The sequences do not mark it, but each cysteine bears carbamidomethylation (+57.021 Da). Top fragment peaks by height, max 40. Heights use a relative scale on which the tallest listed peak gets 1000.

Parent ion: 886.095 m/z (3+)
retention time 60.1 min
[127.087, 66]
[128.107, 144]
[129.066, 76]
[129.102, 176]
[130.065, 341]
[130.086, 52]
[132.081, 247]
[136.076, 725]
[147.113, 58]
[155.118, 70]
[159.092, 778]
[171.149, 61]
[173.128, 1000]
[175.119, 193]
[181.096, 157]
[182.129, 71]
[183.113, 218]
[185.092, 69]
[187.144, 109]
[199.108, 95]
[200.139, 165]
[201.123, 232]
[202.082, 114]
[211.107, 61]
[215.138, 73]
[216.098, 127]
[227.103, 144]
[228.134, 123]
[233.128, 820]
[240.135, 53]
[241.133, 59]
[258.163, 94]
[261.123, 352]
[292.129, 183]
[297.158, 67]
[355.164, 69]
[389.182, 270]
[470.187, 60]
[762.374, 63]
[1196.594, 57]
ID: ISISPEQDFTNIDSSFIENTKDR
Confidence in the match: 60%
Peak identities: 173.13 is a2, 201.12 is b2, 183.11 is b2-H2O, 175.12 is y1, 355.16 is int. PEQ, 762.37 is y6, 470.19 is int. PEQD, 1196.59 is y10

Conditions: Enzyme: trypsin. These are HCD spectra.